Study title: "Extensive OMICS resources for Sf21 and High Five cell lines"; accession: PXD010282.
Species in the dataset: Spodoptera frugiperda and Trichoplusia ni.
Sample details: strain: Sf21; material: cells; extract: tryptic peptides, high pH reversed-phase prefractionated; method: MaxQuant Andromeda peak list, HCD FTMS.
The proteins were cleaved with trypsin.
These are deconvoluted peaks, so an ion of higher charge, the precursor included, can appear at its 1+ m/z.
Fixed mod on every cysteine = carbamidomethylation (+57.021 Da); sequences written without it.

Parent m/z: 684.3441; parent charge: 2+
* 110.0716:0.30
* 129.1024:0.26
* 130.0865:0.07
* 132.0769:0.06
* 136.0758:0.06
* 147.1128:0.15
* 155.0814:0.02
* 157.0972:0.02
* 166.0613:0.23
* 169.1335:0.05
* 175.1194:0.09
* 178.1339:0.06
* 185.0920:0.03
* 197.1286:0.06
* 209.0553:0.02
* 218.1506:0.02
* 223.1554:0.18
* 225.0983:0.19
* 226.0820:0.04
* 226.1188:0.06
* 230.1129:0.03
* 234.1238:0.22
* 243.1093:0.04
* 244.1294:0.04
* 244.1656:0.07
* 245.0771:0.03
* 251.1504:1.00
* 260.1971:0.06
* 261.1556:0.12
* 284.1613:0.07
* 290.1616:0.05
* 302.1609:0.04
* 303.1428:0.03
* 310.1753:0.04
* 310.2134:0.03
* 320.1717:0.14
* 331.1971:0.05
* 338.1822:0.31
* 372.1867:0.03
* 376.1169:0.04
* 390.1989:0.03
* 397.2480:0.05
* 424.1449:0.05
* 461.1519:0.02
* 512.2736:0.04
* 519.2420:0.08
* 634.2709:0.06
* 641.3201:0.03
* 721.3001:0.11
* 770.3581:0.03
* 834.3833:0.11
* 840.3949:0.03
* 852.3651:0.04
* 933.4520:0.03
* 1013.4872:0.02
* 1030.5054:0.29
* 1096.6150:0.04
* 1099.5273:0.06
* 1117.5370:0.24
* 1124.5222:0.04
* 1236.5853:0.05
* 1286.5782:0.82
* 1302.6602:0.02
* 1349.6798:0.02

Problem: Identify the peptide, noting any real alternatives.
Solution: LHSPVLSDEENK [confident]

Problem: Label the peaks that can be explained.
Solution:
147.1128 → y1
261.1556 → y2
390.1989 → y3
519.2420 → y4
634.2709 → y5
721.3001 → y6
834.3833 → y7
933.4520 → y8
1030.5054 → y9
1117.5370 → y10
251.1504 → b2
338.1822 → b3
129.1024 → y1-18
130.0865 → y1-17
244.1294 → y2-17
372.1867 → y3-18
1013.4872 → y9-17
1099.5273 → y10-18
1236.5853 → y11-18
320.1717 → b3-18
223.1554 → a2
157.0972 → int SP-28
169.1335 → int PV-28
185.0920 → int SP
197.1286 → int PV
225.0983 → int HS
245.0771 → int DE
284.1613 → int SPV
310.2134 → int PVL
397.2480 → int SPVL
461.1519 → int SDEE
512.2736 → int PVLSD
110.0716 → Imm-H

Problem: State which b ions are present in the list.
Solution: b2 and b3.

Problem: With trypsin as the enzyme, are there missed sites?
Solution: Zero missed sites.